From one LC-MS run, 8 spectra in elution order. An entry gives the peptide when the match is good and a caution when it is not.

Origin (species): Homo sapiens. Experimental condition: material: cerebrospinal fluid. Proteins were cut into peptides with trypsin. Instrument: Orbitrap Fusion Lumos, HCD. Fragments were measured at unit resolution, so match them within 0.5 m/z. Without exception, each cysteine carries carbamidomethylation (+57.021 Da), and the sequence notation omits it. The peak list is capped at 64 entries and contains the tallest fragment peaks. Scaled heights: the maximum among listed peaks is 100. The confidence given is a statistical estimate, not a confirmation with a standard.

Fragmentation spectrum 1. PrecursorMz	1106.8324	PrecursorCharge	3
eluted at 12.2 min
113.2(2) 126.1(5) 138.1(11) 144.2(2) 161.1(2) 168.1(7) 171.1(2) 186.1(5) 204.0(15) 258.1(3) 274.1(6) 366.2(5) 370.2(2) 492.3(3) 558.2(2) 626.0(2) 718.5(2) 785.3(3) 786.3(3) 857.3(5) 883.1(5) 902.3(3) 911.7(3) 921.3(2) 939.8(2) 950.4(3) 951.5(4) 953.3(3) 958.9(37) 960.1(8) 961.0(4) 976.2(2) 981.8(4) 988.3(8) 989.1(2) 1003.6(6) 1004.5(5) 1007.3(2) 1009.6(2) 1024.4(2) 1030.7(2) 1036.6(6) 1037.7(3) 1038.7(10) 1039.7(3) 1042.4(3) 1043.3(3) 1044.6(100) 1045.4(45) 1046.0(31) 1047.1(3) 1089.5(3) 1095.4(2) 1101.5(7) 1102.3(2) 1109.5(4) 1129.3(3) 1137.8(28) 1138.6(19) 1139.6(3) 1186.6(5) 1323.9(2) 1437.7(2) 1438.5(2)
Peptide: GM[Oxidation]P[Oxidation]GSPGGP[Oxidation]GSDGKP[Oxidation]GPP[Oxidation]GSQGESGRP[Oxidation]GPP[Oxidation]GPSGPR (confidence 0.25) or GMP[Oxidation]GSP[Oxidation]GGP[Oxidation]GSDGKP[Oxidation]GPP[Oxidation]GSQGESGRP[Oxidation]GPPGPSGP[Oxidation]R (confidence 0.05)
Measured neutral mass: 3317.475 Da
What each peak is under the best match:
mz,ion
950.4,y10
626.0,y13^2
911.7,y19^2
1044.6,y22^2
1137.8,y24^2
1038.7,y34^3

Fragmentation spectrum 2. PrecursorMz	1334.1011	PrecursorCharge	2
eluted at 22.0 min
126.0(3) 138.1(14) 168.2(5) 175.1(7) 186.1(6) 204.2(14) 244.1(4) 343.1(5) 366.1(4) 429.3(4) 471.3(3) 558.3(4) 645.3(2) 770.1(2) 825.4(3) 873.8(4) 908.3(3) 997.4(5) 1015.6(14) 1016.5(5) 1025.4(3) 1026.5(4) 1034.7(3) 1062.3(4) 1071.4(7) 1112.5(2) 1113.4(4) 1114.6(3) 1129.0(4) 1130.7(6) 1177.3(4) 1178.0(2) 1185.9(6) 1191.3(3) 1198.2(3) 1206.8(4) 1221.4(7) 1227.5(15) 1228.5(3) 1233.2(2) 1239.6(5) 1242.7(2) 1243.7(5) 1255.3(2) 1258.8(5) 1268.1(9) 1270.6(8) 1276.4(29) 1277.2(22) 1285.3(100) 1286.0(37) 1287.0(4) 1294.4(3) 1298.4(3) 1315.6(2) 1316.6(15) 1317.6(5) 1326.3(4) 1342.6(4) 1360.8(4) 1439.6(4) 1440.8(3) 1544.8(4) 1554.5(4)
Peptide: KANDESNEHSDVIDSQELSKVS[Phospho]R (confidence 0.90)
PTMs: phosphorylation on S22 | Formula: C104H172N33O47P | Share of listed intensity explained: 44% | Protein match: Osteopontin (SPP1, P10451) | Protein positions: 249-271 | Measured neutral mass: 2666.188 Da
What each peak is:
mz,ion
175.1,y1
1026.5,y8
1113.4,y9
429.3,b4
645.3,b6
1025.4,b9
1112.5,b10
1227.5,b11
1439.6,b13
1554.5,b14
244.1,y2-H3PO4
343.1,y3-H3PO4
471.3,y4-H3PO4
1015.6,y9-H3PO4
1130.7,y10-H3PO4
1243.7,y11-H3PO4
1342.6,y12-H3PO4
1544.8,y14-H3PO4
1198.2,b22-H3PO4^2
997.4,a9
1285.3,prec-H3PO4^2
1016.5,y9-H3PO4 M+1
1114.6,y9 M+1

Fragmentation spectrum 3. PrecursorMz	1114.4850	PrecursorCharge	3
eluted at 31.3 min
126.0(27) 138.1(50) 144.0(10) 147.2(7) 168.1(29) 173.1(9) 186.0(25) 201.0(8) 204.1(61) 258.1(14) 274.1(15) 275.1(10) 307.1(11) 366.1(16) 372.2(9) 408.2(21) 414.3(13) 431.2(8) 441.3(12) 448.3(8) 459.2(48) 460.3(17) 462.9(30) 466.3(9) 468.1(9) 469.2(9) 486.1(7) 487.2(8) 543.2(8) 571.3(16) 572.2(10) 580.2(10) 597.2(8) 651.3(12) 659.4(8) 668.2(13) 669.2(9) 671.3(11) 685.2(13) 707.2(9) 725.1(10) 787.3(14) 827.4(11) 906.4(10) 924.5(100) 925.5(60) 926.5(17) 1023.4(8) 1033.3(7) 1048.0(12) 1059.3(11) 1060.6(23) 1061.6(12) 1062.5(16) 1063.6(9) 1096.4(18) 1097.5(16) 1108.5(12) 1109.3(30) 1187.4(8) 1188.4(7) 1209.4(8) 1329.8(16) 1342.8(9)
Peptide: AEGNNQAPGEEEEEEEEATNTHPPASLPSQK + a sodium ion in place of a proton (+21.982 Da) (site open) (confidence 0.90)
Protein match: Chromogranin-A (CHGA, P10645) | Protein positions: 163-193 | Measured neutral mass: 3340.433 Da
What each peak is:
mz,ion
147.2,y1
138.1,y2^2
459.2,y4
659.4,y6
827.4,y8
414.3,y8^2
924.5,y9
462.9,y9^2
1061.6,y10
725.1,y14^2
1187.4,y21^2
201.0,b2
258.1,b3
372.2,b4
486.1,b5
685.2,b7
1033.3,b19^2
1209.4,b22^2
441.3,y4-H2O
468.1,b5-H2O
469.2,b5-NH3
597.2,b6-NH3
668.2,b7-NH3
173.1,a2
1048.0,y19^2 or y29^3
1108.5,prec-H2O^3
460.3,y4 M+1
925.5,y9 M+1

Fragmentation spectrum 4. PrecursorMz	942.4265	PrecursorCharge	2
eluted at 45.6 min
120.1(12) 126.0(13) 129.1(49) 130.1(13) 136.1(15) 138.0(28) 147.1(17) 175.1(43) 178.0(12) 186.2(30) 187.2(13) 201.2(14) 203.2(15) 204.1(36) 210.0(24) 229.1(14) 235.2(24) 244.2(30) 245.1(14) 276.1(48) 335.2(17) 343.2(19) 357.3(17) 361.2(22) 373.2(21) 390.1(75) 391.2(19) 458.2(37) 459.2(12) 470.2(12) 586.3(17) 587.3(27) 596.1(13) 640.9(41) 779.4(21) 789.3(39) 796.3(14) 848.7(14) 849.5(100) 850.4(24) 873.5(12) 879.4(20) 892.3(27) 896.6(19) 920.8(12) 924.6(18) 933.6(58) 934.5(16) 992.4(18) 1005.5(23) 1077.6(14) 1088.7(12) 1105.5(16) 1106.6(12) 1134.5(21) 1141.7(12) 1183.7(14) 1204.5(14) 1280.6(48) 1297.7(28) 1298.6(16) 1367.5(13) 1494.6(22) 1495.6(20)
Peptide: ADRDQ[Deamidated]YELLCLDN[Deamidated]TR (confidence 0.90)
PTMs: deamidation on Q5 and deamidation on N13 | Formula: C77H122N22O31S | Share of listed intensity explained: 43% | Protein match: Serotransferrin (TF, P02787) | Protein positions: 237-251 | Measured neutral mass: 1882.838 Da
What each peak is:
mz,ion
175.1,y1
276.1,y2
391.2,y3
779.4,y6
892.3,y7
1005.5,y8
1134.5,y9
1297.7,y10
849.5,y13^2
343.2,b3
458.2,b4
587.3,b5
879.4,b7
992.4,b8
1105.5,b9
373.2,y3-H2O
1280.6,y10-NH3
933.6,prec-H2O^2
136.1,immonium Y
459.2,b4 M+1
1106.6,b9 M+1
1298.6,y10 M+1

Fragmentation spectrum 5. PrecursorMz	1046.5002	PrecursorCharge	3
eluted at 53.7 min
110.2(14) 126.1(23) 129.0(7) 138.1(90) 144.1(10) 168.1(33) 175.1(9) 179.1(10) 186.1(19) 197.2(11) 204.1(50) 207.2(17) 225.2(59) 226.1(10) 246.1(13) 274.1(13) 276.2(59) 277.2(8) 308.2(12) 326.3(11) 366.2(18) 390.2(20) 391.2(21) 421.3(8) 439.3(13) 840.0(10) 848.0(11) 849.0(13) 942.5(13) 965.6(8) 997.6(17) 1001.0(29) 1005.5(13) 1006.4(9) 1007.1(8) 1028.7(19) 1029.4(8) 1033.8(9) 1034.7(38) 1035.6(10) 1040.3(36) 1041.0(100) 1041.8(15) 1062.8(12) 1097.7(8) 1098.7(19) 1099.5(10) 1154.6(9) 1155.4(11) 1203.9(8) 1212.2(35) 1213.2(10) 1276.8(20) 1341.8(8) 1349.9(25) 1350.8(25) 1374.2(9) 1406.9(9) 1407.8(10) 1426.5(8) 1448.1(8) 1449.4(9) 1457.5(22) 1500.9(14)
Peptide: HSTIFENLANKADRDQYELLCLDN[Deamidated]TR (confidence 0.98)
PTMs: deamidation on N24 | Formula: C133H209N39O47S | Share of listed intensity explained: 43% | Protein match: Serotransferrin (TF, P02787) | Protein positions: 226-251 | Measured neutral mass: 3136.479 Da
What each peak is:
mz,ion
175.1,y1
276.2,y2
391.2,y3
390.2,y6^2
1005.5,y8
849.0,y13^2
1062.8,y17^2
1098.7,y18^2
1155.4,y19^2
1212.2,y20^2
1276.8,y21^2
1406.9,y23^2
1457.5,y24^2
1500.9,y25^2
1001.0,y25^3
225.2,b2
326.3,b3
439.3,b4
942.5,b8
1374.2,b23^2
840.0,y13-H2O^2
207.2,b2-H2O
308.2,b3-H2O
421.3,b4-H2O
848.0,b15-H2O^2
197.2,a2
1040.3,prec-H2O^3
1006.4,y8 M+1

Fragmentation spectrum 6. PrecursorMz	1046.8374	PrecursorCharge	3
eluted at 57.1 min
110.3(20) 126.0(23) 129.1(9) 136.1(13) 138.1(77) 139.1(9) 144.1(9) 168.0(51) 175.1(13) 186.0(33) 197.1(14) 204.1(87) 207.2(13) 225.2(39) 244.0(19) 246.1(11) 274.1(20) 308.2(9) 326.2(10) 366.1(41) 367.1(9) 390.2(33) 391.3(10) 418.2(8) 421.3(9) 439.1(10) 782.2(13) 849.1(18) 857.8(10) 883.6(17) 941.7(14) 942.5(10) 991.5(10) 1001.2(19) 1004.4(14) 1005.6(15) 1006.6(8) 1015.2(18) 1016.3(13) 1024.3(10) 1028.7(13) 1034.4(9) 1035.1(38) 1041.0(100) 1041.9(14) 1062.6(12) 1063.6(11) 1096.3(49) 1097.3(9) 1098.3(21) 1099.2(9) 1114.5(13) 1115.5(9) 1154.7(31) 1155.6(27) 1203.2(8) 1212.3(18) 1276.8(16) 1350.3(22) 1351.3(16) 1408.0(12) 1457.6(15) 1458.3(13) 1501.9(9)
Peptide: HSTIFENLANKADRDQ[Deamidated]YELLCLDNTR with an M+1 precursor (confidence 0.55) or HSTIFEN[Deamidated]LANKADRDQYELLCLDNTR with an M+1 precursor (confidence 0.30)
Protein match: Serotransferrin (TF, P02787) | Protein positions: 226-251 | Measured neutral mass: 3137.490 Da (M+1 peak)
What each peak is under the best match:
mz,ion
175.1,y1
390.2,y3
1004.4,y8
849.1,y13^2
1154.7,y19^2
1212.3,y20^2
1276.8,y21^2
1350.3,y22^2
1457.6,y24^2
1001.2,y25^3
225.2,b2
326.2,b3
439.1,b4
1203.2,y20-H2O^2
207.2,b2-H2O
308.2,b3-H2O
421.3,b4-H2O
197.1,a2
136.1,immonium Y
391.3,y3 M+1

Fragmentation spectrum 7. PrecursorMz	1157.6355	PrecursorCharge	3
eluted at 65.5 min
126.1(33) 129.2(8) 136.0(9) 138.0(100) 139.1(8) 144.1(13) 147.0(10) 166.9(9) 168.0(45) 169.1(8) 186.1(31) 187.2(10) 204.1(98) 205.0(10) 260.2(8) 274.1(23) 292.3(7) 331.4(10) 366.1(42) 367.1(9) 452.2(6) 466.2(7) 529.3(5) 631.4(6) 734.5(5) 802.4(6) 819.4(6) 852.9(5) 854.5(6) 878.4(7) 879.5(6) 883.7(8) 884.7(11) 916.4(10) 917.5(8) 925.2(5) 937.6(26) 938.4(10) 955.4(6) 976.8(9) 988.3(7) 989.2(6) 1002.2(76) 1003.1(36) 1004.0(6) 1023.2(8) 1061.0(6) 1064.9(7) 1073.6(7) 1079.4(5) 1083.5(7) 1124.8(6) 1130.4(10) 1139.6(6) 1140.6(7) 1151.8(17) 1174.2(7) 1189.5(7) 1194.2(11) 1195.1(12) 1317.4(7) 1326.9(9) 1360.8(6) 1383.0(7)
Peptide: EVVPRPRPGVTEATITGLEPGTEYTIYVIALK with an M+1 precursor (confidence 0.40)
Measured neutral mass: 3469.885 Da (M+1 peak)
What each peak is:
mz,ion
147.0,y1
260.2,y2
331.4,y3
819.4,y7
1083.5,y9
734.5,y13^2
937.6,b18^2
1002.2,b19^2
1079.4,b21^2
1194.2,b23^2
1383.0,b26^2
976.8,b27^3
129.2,y1-H2O
1360.8,a13
136.0,immonium Y

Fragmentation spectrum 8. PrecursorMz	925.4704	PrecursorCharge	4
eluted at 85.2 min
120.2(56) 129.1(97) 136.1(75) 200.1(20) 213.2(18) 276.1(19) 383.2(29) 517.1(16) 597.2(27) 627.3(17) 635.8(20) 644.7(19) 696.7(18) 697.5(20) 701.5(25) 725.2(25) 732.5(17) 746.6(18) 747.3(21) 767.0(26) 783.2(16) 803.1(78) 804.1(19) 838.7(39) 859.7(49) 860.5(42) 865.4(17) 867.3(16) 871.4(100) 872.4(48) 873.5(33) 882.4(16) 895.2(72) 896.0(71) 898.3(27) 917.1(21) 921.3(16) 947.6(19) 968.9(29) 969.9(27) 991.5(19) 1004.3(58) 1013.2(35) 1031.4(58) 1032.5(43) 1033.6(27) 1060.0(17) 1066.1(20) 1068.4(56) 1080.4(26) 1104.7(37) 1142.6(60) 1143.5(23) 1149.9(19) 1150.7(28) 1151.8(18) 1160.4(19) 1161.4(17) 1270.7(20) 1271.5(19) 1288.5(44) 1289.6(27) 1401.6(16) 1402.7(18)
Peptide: FKDLGEENFKALVLIAFAQYLQQ[Deamidated]CPFEDHVK (confidence 0.70) or FKDLGEENFKALVLIAFAQYLQ[Deamidated]QCPFEDHVK (confidence 0.15)
Protein match: Albumin (ALB, P02768) | Protein positions: 35-65 | Measured neutral mass: 3697.852 Da
What each peak is under the best match:
mz,ion
383.2,y3
627.3,y5
871.4,y7
1031.4,y8
1160.4,y9
1288.5,y10
1401.6,y11
701.5,y11^2
882.4,y14^2
991.5,y16^2
1104.7,y18^2
1066.1,y27^3
276.1,b2
1080.4,b9
696.7,b12^2
746.6,b13^2
803.1,b14^2
859.7,b15^2
895.2,b16^2
597.2,b16^3
968.9,b17^2
1004.3,b18^2
1068.4,b19^2
1149.9,b20^2
767.0,b20^3
129.1,y1-H2O
1270.7,b22^2 or y10-H2O
921.3,prec-H2O^4
120.2,immonium F
136.1,immonium Y
872.4,y7 M+1
1032.5,y8 M+1
1161.4,y9 M+1
1289.6,y10 M+1